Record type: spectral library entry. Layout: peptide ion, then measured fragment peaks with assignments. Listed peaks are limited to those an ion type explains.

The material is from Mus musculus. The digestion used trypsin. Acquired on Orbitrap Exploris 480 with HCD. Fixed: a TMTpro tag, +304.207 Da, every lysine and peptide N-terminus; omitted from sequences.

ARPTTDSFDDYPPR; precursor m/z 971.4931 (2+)
136.08 50 <imm. Y> | 175.12 174 <y1> | 255.15 66 <y2-NH3> | 272.17 28 <y2> |
305.22 28 <tag ion> | 352.20 197 <y3-NH3> | 369.23 165 <y3> | 376.25 54 <b1> |
515.26 33 <y4-NH3> | 515.33 36 <b2-NH3> | 532.29 1000 <y4> | 532.36 77 <b2> |
647.32 125 <y5> | 705.85 70 <b10²⁺> | 929.51 24 <b6-NH3> | 946.54 175 <b6> |
996.45 138 <y8> | 997.45 146 <y8 isotope> | 1295.67 98 <b9> | 1393.68 26 <b10-NH3> |
1410.70 286 <b10> | 1573.76 32 <b11>
How sure: 99%

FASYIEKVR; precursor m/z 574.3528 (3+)
120.08 738 <imm. F> | 136.08 673 <imm. Y> | 175.12 1000 <y1> | 305.22 516 <tag ion> |
353.75 140 <y3²⁺> | 452.29 227 <b1> | 523.33 147 <b2> | 592.35 235 <b3-H2O> |
610.36 613 <b3> | 635.38 137 <y8²⁺> | 745.43 185 <a4> | 755.41 150 <b4-H2O> |
773.42 318 <b4> | 835.54 140 <y4> | 948.63 228 <y5> | 1198.72 363 <y7> |
1269.76 431 <y8>
How sure: 99%

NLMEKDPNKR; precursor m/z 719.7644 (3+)
175.12 144 <y1> | 305.22 79 <tag ion> | 409.77 890 <y4²⁺> | 419.26 96 <b1> |
504.35 29 <a2> | 532.35 63 <b2> | 548.34 25 <KD internal> | 670.39 132 <b6²⁺> |
683.43 31 <y6²⁺> | 704.44 25 <y3-NH3> | 714.09 65 <precursor-NH3³⁺> | 792.43 61 <b4> |
801.50 122 <y4-NH3> | 818.52 1000 <y4> | 933.55 34 <y5> | 1224.74 27 <b5> |
1339.77 389 <b6>
How sure: 99%

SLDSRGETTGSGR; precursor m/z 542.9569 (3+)
158.09 181 <y1-NH3> | 175.12 237 <y1> | 215.12 49 <y2-NH3> | 305.22 64 <tag ion> |
319.18 31 <y3> | 359.17 43 <y4-NH3> | 376.20 65 <y4> | 392.25 73 <b1> |
430.21 35 <SRGE internal> | 460.74 29 <y9²⁺> | 461.24 32 <y9²⁺ isotope> | 477.25 114 <y5> |
495.25 32 <y10-H2O²⁺> | 504.25 915 <y10²⁺> | 504.75 1000 <y10²⁺ isotope> | 505.34 60 <b2> |
578.29 154 <y6> | 620.36 414 <b3> | 689.33 50 <y7-H2O> | 707.34 45 <y7> |
746.35 36 <y8-H2O> | 764.36 301 <y8> | 903.44 28 <y9-NH3> | 990.47 42 <y10-NH3> |
991.47 43 <y10-NH3 isotope> | 1105.50 47 <y11-NH3>
How sure: 99%